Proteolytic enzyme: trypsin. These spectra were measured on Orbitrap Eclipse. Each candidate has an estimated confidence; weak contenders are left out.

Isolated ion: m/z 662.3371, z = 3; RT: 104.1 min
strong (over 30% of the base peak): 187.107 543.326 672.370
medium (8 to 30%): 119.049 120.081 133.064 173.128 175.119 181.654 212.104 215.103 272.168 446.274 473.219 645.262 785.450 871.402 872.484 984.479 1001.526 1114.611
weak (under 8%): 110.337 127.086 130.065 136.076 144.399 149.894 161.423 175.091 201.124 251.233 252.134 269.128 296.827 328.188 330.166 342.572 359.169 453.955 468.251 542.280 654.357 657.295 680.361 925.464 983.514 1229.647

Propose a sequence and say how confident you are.
* DVLGGAGWDIESLEPATVR (confidence 99%)

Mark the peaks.
SL-CO internal 173.128
y1 175.119
a2 187.107
SL internal 201.124
b2 215.103
y5^2 272.168
b3 328.188
IES internal 330.166
y4 446.274
y5 543.326
y6-H2O 654.357
y6 672.370
y7 785.450
b9 871.402
y8 872.484
y9-H2O 983.514
b10 984.479
y9 1001.526
y10 1114.611
y11 1229.647

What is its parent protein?
Transferase (Rv1377c, P71805), residues 172 to 190.